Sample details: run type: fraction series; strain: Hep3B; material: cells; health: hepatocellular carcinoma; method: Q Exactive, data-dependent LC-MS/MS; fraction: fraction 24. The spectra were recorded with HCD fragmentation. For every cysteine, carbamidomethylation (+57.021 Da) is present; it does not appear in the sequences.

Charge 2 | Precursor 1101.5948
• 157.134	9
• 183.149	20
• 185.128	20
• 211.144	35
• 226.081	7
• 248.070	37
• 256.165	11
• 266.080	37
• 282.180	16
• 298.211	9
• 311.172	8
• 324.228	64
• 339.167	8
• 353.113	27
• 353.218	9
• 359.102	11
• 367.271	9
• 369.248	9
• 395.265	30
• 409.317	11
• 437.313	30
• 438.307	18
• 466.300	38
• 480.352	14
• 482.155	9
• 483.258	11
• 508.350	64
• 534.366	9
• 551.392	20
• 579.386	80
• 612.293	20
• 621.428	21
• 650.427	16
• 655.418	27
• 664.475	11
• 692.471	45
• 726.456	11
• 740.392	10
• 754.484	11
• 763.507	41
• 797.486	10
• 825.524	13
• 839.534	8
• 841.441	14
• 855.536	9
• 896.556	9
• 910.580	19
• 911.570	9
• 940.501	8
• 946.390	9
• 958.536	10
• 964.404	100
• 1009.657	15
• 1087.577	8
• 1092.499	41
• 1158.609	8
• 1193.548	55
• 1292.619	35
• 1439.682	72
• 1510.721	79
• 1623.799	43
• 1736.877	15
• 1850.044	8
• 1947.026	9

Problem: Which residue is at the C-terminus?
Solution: S, serine.

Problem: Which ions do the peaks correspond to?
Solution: 266.080 is y2 | 353.113 is y3 | 482.155 is y4 | 964.404 is y9 | 1092.499 is y10 | 1193.548 is y11 | 1292.619 is y12 | 1439.682 is y13 | 1510.721 is y14 | 1623.799 is y15 | 1736.877 is y16 | 1947.026 is y18 | 185.128 is b2 | 256.165 is b3 | 353.218 is b4 | 466.300 is b5 | 579.386 is b6 | 692.471 is b7 | 763.507 is b8 | 910.580 is b9 | 248.070 is y2-H2O | 946.390 is y9-H2O | 157.134 is a2 | 438.307 is a5 | 551.392 is a6 | 664.475 is a7 | 183.149 is int(PL-CO) | 211.144 is int(PL) | 282.180 is int(LAP) | 298.211 is int(LLA) | 324.228 is int(PLL) | 395.265 is int(LAPL) | 437.313 is int(PLLL) | 483.258 is int(PNSAL) | 508.350 is int(PLLLA) | 655.418 is int(PLLLAF)

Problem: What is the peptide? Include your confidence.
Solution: ALAPLLLAFVTKPNSALESCS
Confidence in the match: 99%

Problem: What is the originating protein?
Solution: Ran GTPase-activating protein 1 (RANGAP1, P46060), residues 554 to 574.

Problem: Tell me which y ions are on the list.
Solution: y2, y3, y4, y9, y10, y11, y12, y13, y14, y15, y16 and y18.